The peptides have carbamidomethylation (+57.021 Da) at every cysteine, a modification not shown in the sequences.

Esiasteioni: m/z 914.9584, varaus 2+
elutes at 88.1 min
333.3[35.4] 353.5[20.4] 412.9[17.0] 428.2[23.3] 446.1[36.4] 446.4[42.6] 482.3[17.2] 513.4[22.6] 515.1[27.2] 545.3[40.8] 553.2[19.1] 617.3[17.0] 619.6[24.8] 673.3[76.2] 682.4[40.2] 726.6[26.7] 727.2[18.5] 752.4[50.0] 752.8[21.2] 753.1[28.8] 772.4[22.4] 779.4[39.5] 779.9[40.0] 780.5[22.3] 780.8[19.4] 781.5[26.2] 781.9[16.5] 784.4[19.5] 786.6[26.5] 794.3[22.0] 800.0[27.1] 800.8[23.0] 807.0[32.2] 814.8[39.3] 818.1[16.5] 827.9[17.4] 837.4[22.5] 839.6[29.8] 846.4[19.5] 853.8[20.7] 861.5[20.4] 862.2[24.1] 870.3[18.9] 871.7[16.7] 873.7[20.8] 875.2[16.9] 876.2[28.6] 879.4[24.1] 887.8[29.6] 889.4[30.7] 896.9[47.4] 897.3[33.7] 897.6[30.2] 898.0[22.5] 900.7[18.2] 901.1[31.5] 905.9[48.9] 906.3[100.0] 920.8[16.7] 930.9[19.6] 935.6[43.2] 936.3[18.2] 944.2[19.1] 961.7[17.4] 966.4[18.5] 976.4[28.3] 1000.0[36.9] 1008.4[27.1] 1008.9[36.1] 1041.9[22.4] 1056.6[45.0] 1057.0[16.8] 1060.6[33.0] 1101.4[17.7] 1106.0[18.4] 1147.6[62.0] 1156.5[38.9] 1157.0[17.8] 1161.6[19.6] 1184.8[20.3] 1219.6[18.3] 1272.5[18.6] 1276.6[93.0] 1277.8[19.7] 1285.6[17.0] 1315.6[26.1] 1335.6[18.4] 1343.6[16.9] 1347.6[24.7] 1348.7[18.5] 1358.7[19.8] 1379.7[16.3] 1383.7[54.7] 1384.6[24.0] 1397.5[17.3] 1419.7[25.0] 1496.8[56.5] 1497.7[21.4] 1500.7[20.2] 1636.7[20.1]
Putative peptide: VGDPLAESCQVGAVISAR, almost certain
Mods: only the fixed ones | Formula: C76H129N23O27S | Monoisotopic mass: 1827.9149 Da | Error: -6.9 ppm | Share of listed intensity explained: 34% | Bond coverage: 11 of 17 | Organism: Prymnesium parvum
Assigned peaks: y3+ = 333.3; y4+ = 446.4; y5+ = 545.3; y7+ = 673.3; y8+ = 772.4; y9+ = 900.7; y10+ = 1060.6; y11+ = 1147.6; y12+ = 1276.6; y13+ = 1347.6; y15++ = 779.9; b5+ = 482.3; b6+ = 553.2; b7+ = 682.4; b11+ = 1156.5; b14+ = 1383.7; b15+ = 1496.8; y4-H2O+ = 428.2; b17-H2O+ = 1636.7; precursor-H2O++ = 906.3; y12+ M+1 = 1277.8; y13+ M+1 = 1348.7; b14+ M+1 = 1384.6; b15+ M+1 = 1497.7

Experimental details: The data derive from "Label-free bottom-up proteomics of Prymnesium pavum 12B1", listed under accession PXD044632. The origin of the sample is Prymnesium parvum. Digested with trypsin. The spectra come from Orbitrap Fusion, and fragmentation was by CID. Fragment m/z values are accurate only to about 0.5.